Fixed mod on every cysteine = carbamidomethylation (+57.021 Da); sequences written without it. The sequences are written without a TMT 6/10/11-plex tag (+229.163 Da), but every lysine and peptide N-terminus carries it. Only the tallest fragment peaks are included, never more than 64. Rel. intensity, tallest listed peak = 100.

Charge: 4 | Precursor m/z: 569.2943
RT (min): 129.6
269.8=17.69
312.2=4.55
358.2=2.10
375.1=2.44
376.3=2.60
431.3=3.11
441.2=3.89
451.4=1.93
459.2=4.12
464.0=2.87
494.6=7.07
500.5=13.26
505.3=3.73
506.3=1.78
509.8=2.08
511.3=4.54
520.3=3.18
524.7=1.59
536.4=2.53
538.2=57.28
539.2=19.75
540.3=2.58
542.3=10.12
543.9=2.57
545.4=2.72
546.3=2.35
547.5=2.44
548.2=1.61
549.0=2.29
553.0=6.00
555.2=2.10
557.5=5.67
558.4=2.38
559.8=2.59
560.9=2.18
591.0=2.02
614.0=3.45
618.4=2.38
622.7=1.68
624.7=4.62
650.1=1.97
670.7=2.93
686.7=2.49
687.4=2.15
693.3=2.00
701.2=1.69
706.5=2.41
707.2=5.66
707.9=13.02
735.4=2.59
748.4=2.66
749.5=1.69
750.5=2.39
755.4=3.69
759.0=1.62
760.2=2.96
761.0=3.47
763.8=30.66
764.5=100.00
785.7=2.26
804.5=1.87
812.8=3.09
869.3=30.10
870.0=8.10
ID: WECTELIHDIPLPEHR, 0.99
Mods: only the fixed ones; Chemical formula: C99[13C]4H157N26[15N]O29S; Cleavages seen: 5 of 15; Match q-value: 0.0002; Source protein: Sentrin-specific protease 5 (SENP5, Q96HI0); Organism: Homo sapiens; Observed mass: 2273.148 Da; Order not fixed by the main ion series: W1-E2, C3-I10, P11-L12, H15-R16
Fragment matches:
312.2  y2
441.2  y3
538.2  y4
269.8  y4 2+
748.4  y6
545.4  b2
763.8  b10 2+
869.3  b12 2+
520.3  y4-H2O
687.4  b3-H2O
539.2  y4 M+1
749.5  y6 M+1

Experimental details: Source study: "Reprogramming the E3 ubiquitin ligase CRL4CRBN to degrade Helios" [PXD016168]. The sample comes from Homo sapiens. Enzymatic digestion was performed using trypsin. Measured on Orbitrap Fusion Lumos (CID). Fragment m/z values are accurate only to about 0.5.